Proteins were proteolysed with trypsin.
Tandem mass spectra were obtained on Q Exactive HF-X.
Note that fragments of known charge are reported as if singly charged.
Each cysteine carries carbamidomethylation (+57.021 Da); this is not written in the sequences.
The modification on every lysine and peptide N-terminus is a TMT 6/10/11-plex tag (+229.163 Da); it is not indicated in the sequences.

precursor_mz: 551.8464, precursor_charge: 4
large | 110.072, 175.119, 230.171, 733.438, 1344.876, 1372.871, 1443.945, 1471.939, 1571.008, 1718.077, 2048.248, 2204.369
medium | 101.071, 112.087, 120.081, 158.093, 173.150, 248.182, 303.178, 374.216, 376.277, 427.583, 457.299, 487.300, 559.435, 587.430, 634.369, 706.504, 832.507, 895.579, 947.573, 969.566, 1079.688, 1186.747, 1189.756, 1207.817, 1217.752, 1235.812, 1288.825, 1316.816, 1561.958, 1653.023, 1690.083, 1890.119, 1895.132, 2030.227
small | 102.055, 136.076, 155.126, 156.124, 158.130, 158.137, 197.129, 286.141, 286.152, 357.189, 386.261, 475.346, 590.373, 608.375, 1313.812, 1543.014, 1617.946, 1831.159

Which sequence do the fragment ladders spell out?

Charge 4+ and m/z 551.8464 put the neutral mass of the precursor at 2203.356 Da.

Starting from water plus a proton (19.018), the y series reads from the C-terminus:
y1 175.119: +156.101 = R
y2 303.178: +128.059 = Q
y3 374.216: +71.038 = A
y4 487.300: +113.084 = L/I
y5 634.369: +147.069 = F
y6 733.438: +99.069 = V
y7 832.507: +99.069 = V
y8 969.566: +137.059 = H
y(n) 1617.946: +648.380 = a stretch that the mass alone does not identify
Subtract the last y ion from the whole peptide (MH+): 586.42 = K(+229.16) with the terminal +229.16

b series, read from the N-terminus, beginning at a proton (1.007):
b1 587.430: +586.423 = K(+229.16) with the terminal +229.16
b(n) 1235.812: +648.382 = a stretch that the mass alone does not identify
b(n) 1372.871: +137.059 = H
b(n) 1471.939: +99.068 = V
b(n) 1571.008: +99.069 = V
b(n) 1718.077: +147.069 = F
b(n) 1831.159: +113.082 = L/I
Step from the final b ion to the whole peptide (MH+ - H2O): 355.19 = a stretch that the mass alone does not identify

The steps fix K{648.382}HVVFLAQR, where a mass stands for residues that they leave open. Any L could be I.

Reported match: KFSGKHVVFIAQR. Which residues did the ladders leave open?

The gap of 648.382 is FSGK[TMT6plex], calculated 648.380.
The whole peptide comes to 2203.356 Da, against 2203.356 measured.

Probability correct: 99%
Peaks accounted for:
| m/z | ion |
|---|---|
| 101.07 | Q immonium |
| 110.07 | H immonium |
| 112.09 | R-NH3 immonium |
| 120.08 | F immonium |
| 158.09 | y1-NH3 |
| 175.12 | y1 |
| 230.17 | tag ion |
| 286.15 | y2-NH3 |
| 303.18 | y2 |
| 357.19 | y3-NH3 |
| 374.22 | y3 |
| 487.30 | y4 |
| 559.44 | a1 |
| 587.43 | b1 |
| 634.37 | y5 |
| 706.50 | a2 |
| 733.44 | y6 |
| 832.51 | y7 |
| 969.57 | y8 |
| 1207.82 | a5 |
| 1235.81 | b5 |
| 1344.88 | a6 |
| 1372.87 | b6 |
| 1443.95 | a7 |
| 1471.94 | b7 |
| 1543.01 | a8 |
| 1571.01 | b8 |
| 1617.95 | y12 |
| 1690.08 | a9 |
| 1718.08 | b9 |
| 1831.16 | b10 |
| 2204.37 | parent |